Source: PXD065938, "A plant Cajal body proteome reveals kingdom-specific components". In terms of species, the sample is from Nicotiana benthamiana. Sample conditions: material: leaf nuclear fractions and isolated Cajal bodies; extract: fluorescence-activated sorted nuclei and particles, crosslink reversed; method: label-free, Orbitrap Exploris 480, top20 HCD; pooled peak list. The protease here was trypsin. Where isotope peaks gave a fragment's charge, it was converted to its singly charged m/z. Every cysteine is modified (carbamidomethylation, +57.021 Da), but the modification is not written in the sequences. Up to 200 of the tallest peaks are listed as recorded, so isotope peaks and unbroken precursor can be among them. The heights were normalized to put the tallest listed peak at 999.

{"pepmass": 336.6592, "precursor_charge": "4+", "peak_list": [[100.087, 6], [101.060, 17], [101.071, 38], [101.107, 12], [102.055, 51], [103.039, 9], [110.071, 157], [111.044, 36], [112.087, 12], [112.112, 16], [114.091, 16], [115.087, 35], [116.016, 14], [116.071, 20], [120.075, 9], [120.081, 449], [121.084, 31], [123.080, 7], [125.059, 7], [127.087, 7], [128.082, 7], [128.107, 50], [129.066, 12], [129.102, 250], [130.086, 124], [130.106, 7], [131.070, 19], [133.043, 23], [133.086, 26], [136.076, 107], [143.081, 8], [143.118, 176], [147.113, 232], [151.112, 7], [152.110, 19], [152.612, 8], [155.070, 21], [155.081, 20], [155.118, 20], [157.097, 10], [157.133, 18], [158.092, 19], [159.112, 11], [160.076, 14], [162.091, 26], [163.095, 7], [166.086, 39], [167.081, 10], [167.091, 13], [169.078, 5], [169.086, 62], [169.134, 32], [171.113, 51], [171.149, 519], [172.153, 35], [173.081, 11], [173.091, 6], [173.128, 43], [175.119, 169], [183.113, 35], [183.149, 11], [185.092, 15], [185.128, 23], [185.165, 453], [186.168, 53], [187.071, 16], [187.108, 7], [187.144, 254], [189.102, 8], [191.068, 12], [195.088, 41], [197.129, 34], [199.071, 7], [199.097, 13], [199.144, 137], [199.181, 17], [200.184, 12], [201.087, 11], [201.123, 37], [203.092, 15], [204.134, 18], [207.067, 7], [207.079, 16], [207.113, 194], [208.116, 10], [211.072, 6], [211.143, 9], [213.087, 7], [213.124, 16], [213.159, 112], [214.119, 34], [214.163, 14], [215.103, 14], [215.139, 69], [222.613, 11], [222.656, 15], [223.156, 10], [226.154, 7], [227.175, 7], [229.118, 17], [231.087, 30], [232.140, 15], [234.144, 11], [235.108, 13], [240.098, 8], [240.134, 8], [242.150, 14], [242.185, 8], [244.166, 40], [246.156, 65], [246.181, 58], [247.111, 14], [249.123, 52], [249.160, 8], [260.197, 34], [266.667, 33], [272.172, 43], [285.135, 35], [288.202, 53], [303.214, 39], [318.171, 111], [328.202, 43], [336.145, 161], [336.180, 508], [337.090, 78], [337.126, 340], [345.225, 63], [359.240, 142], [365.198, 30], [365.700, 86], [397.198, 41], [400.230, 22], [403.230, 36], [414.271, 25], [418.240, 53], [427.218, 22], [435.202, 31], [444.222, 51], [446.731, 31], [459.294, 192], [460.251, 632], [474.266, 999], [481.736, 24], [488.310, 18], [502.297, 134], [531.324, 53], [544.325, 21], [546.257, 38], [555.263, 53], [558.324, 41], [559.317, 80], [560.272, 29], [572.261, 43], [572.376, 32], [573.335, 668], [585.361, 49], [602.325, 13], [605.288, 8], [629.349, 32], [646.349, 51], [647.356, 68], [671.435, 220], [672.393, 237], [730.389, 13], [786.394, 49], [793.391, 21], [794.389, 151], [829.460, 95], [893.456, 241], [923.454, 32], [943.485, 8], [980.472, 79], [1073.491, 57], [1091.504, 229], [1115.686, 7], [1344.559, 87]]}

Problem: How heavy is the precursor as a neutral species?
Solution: 1342.608 Da, i.e. (m/z − 1.00728) × 4.

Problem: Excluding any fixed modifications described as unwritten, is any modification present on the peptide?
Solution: No modification to report.

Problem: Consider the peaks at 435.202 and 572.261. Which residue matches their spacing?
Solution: A difference of 137.059 is observed; it matches histidine (H), residue mass 137.059.

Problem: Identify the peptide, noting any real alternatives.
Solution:
#1 SFEGHTLHCQK, confident, 99%

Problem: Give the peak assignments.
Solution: immonium Q 101.071 | immonium K 101.107 | immonium E 102.055 | immonium H 110.071 | immonium F 120.081 | immonium F isotope 121.084 | y(1)-H2O 129.102 | y(1)-NH3 130.086 | y(1)-H2O isotope 130.106 | immonium C(cam) 133.043 | y(1) 147.113 | a(2) 207.113 | a(2) isotope 208.116 | y(5)^3+ 229.118 | b(2) 235.108 | y(3) 435.202 | y(8)-H2O^2+ 481.736 | y(9)-H2O^2+ 546.257 | y(9)^2+ 555.263 | y(4) 572.261 | y(6) 786.394 | y(7) 923.454 | y(8) 980.472 | y(9)-H2O 1091.504

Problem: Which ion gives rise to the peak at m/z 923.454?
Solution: Peak at m/z 923.454, assigned y(7): the last 7 residues (HTLHCQK), charge 1+.

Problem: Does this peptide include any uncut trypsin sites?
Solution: None were missed.

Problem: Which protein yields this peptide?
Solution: UBP1-associated protein 2B-like (LOC104223859, A0A1U7W8Y9, Nicotiana sylvestris), residues 320 to 330 (other genes whose proteins hold it: 1).

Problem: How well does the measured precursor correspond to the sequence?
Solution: The deviation from the calculated m/z of 336.6595 is -0.8 ppm.